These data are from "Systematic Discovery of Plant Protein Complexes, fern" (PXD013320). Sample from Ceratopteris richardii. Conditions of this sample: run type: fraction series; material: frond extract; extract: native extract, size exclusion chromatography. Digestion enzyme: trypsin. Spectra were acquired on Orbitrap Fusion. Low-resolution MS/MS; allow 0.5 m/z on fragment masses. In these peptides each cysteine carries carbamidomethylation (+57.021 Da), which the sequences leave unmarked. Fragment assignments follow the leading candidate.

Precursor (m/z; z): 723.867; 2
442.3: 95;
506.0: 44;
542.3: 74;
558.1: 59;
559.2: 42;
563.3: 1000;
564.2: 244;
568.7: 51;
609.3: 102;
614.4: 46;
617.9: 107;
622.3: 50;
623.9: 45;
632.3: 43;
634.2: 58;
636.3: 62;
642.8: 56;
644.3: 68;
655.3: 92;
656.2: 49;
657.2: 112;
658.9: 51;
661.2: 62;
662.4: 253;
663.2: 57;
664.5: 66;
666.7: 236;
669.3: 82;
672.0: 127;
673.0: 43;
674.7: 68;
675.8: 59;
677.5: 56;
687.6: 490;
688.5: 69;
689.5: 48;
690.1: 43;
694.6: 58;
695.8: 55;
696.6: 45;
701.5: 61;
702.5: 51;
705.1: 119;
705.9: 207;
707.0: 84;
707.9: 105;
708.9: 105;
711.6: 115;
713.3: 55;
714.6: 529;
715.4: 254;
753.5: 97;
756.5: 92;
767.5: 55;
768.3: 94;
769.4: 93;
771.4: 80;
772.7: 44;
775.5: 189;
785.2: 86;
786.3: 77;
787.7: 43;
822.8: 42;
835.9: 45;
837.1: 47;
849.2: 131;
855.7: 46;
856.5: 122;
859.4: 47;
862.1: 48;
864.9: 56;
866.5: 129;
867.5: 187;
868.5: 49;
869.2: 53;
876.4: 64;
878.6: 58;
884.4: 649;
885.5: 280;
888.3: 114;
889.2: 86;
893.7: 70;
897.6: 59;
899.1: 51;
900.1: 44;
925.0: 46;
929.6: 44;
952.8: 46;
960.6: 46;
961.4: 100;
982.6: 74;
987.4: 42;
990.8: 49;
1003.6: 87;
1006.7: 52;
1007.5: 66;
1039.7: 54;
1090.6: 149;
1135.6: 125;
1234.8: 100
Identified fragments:
563.3,y4
662.4,y5 +V
775.5,y6 +L
1003.6,y8 +DI
1090.6,y9 +S
884.4,b8
655.3,b6-NH3
768.3,b7-NH3
866.5,b8-H2O
867.5,b8-NH3
856.5,a8
714.6,precursor-H2O^2+
564.2,y4 13C
656.2,b6-NH3 13C
663.2,y5 13C
868.5,b8-NH3 13C
885.5,b8 13C
Proposed peptides: {"QDLSDILVPYHF": "confident"}
Theoretical neutral mass: 1445.7191 Da | Intensity explained: 39% | Backbone bonds with an ion: 5 of 11 | From protein: Uncharacterized protein (KP509_12G059000, A0A8T2TP80) | Residues: 73-84 | Species: Ceratopteris richardii